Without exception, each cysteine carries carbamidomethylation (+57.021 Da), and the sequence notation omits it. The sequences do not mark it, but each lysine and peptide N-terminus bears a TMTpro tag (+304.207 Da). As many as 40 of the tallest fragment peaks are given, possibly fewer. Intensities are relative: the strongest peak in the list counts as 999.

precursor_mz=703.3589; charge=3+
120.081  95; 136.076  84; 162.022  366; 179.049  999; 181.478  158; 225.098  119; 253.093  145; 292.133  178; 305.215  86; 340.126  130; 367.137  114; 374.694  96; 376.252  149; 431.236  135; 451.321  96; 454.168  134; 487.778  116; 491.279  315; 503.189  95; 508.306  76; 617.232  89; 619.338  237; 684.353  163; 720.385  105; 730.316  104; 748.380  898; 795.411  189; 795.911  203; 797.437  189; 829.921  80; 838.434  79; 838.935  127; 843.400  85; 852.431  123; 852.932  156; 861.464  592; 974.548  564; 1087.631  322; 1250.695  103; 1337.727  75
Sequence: ADQELLLYSHDNIIC, 0.99
PTMs: only the fixed ones
Molecular formula: C86[13C]7H147N21[15N]2O30S
Calculated monoisotopic mass: 2107.0580 Da
Error: -1.5 ppm
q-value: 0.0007
Precursor neutral mass: 2107.055 Da
Specificity: one end was not made by the enzyme
Residues whose order the peaks leave open: H10-D11
Fragment assignments: y1 at 179.049, b4 at 748.380, b5 at 861.464, b6 at 974.548, b7 at 1087.631, b2 at 491.279, b3 at 619.338, b11 2+ M+1 at 795.911, b11 2+ at 795.411, y2 at 292.133, b12 2+ M+1 at 852.932, b1 at 376.252, int. HD at 253.093, int. SHDN at 454.168, int. SHD at 340.126, b12 2+ at 852.431, int. SH at 225.098, int. HDN at 367.137, a4 at 720.385, b8 at 1250.695, int. YSHD at 503.189, whole tag at 305.215, immonium Y at 136.076, b9 at 1337.727

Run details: Species in the dataset: Homo sapiens and Mus musculus. Recorded for this sample: run type: fraction series; material: hippocampus; tmt channels: wild type and Crbn knockout mice (4 each); fraction: 4. The peptides result from digestion with trypsin. Fragmentation was carried out by HCD, with Orbitrap Eclipse as the instrument.